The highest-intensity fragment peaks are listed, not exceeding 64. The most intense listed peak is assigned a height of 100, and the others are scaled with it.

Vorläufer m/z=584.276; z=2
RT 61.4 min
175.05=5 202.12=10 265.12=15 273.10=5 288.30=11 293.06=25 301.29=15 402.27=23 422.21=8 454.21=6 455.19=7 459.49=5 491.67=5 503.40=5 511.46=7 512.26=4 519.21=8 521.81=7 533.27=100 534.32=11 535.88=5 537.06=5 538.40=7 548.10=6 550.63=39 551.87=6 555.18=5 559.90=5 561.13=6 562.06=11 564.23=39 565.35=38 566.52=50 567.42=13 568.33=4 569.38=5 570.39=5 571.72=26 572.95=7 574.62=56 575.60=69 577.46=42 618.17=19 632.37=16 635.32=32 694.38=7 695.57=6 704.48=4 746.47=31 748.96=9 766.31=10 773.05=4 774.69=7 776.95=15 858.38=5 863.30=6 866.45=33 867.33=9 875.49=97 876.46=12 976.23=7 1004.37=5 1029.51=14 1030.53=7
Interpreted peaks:
y1: 175.05
y2: 288.30
y3: 402.27
y4: 533.27
y5: 632.37
y6: 746.47
y7: 875.49
b2: 293.06
b3: 422.21
b5: 635.32
b6: 766.31
y7-NH3: 858.38
b4-NH3: 519.21
b5-NH3: 618.17
b7-NH3: 863.30
a2: 265.12
parent-H2O++: 575.60
y4 M+1: 534.32
y7 M+1: 876.46
Interpretation: YEENVMNIR
Est. probability: 99%
Modifications: none; Calculated monoisotopic mass: 1166.5390 Da; Matched intensity: 46%; Cleavages seen: 7 of 8; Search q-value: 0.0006; Taxon: Saccharomyces cerevisiae; Order taken from the database: Y1-E2

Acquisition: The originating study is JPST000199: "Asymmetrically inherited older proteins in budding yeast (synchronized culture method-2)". The analysed material came from Saccharomyces cerevisiae. Sample details: run type: fraction series; material: mother cells; time: one synchronized cell cycle from virgin G1 cells; fraction: 4. Enzyme used for proteolysis: trypsin. Mass spectrometer: LTQ Orbitrap. MS2 resolution: low (0.5 m/z tolerance).